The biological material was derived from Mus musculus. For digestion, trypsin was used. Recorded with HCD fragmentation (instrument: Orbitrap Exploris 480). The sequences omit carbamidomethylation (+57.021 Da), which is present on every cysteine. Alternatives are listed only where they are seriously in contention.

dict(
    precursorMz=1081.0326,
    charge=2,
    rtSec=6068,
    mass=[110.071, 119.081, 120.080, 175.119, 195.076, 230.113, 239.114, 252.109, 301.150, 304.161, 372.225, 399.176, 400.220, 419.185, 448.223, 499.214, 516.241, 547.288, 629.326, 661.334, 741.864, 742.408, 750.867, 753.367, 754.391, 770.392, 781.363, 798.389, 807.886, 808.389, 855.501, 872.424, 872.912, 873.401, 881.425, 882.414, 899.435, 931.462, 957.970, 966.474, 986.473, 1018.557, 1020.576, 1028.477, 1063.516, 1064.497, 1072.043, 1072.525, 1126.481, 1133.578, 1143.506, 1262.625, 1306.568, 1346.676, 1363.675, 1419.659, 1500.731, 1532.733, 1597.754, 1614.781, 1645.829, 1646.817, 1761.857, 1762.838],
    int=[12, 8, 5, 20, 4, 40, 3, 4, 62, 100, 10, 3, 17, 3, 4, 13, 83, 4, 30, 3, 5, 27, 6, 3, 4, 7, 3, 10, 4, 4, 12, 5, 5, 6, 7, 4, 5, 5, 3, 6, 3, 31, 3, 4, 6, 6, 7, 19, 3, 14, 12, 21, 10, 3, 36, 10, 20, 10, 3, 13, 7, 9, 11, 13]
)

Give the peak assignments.
immonium H (110.07), immonium F (120.08), y1 (175.12), b2 (230.11), HT internal (239.11), NH internal (252.11), b3 (301.15), y2 (304.16), a4 (372.23), FNH internal (399.18), b4 (400.22), y3 (419.19), y4-NH3 (499.21), y4 (516.24), b5 (547.29), y5 (629.33), b6 (661.33), y12-H2O++ (741.86), y6 (742.41), y12++ (750.87), a7 (770.39), b7-NH3 (781.36), b7 (798.39), y13++ (807.89), y13++ 13C (808.39), y7 (855.50), y14-H2O++ (872.42), y14-NH3++ (872.91), y14++ (881.43), b8-NH3 (882.41), b8 (899.44), y16-NH3++ (957.97), y16++ (966.47), y8 (1018.56), b9 (1028.48), precursor-NH3++ (1072.53), b10-NH3 (1126.48), y9 (1133.58), b10 (1143.51), y10 (1262.63), b11 (1306.57), y11 (1363.68), b12 (1419.66), y12 (1500.73), b13 (1532.73), y13-NH3 (1597.75), y13 (1614.78), b14 (1645.83), y14 (1761.86)

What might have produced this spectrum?
TQAVFNHTEDYILLPDER - secure